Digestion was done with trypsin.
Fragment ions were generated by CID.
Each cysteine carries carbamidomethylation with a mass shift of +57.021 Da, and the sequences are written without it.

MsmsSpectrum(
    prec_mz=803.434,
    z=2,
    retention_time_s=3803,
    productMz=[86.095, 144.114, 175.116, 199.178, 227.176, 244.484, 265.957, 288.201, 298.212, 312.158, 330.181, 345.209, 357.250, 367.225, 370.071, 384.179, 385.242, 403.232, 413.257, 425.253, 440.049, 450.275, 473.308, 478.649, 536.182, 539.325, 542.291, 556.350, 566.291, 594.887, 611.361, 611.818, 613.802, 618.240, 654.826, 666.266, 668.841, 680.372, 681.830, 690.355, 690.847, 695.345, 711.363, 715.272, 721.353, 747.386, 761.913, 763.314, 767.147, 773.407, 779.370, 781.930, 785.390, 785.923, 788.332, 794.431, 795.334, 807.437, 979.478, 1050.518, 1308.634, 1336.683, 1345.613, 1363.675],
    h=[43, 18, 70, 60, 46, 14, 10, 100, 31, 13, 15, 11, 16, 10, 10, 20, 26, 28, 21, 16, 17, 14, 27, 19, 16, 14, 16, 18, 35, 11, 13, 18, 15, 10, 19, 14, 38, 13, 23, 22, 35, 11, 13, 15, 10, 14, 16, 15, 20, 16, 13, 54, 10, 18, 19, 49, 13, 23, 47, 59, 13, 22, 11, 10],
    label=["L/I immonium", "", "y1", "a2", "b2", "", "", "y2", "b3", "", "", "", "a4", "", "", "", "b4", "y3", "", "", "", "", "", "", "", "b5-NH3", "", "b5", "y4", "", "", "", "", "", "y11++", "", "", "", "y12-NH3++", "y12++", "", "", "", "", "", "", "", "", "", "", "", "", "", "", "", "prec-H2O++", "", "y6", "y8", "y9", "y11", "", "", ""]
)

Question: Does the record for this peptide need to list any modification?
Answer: Yes, as follows: carbamylation on K5.

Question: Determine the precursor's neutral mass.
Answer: 1604.853 Da, i.e. (m/z − 1.00728) × 2.

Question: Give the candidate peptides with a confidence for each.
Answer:
- LIASK[Carbamyl]AGDQLYDIR (0.90)

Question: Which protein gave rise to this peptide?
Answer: Sulfatase (yidJ, I3R1T9), residues 387 to 400.

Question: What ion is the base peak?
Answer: That peak, m/z 288.201, is y2: the last 2 residues (IR), charge 1+.

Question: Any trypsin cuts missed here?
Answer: Zero missed sites.

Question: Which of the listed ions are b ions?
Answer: b2, b3, b4 and b5.